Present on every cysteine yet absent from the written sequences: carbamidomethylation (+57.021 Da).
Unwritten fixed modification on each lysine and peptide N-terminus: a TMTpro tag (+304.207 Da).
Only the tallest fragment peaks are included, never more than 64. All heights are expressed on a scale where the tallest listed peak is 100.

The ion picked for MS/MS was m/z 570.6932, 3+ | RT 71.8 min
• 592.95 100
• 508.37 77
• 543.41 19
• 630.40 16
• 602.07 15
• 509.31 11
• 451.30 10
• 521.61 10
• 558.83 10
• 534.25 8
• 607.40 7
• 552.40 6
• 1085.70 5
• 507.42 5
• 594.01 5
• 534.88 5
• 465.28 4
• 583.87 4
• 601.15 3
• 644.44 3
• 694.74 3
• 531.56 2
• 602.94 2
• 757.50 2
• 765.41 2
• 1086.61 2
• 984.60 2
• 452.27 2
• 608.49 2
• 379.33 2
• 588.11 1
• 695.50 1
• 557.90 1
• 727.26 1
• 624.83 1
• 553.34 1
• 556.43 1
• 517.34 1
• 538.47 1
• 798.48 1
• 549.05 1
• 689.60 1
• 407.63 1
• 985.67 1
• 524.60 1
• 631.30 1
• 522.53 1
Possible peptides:
#1 LLIIGN[Deamidated]SSVGK (confidence 0.30)
#2 LLLIGN[Deamidated]SSVGK (confidence 0.30)
#3 ILIIGN[Deamidated]SSVGK (confidence 0.30)
Peak identities for the first candidate: 451.30 (y1), 508.37 (y2), 607.40 (y3), 534.25 (y8++), 531.56 (b2), 644.44 (b3), 465.28 (b6++), 552.40 (b8++), 602.07 (b9++), 630.40 (b10++), 1085.70 (b8-H2O), 543.41 (b8-H2O++), 592.95 (b9-H2O++), 452.27 (y1 isotope), 509.31 (y2 isotope), 608.49 (y3 isotope)

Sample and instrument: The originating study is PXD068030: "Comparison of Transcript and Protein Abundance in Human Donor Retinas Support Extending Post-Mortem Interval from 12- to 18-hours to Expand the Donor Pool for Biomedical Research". Species sampled: Homo sapiens. Recorded for this sample: material: retina (macular punch inferior to fovea); mixed in multiplex: post-mortem interval 12 h and 18 h, 7 donors; fraction: high pH fraction 33% acetonitrile. Digestion was done with trypsin. Acquired on Orbitrap Eclipse with CID. Expect fragment mass errors of up to 0.5 m/z.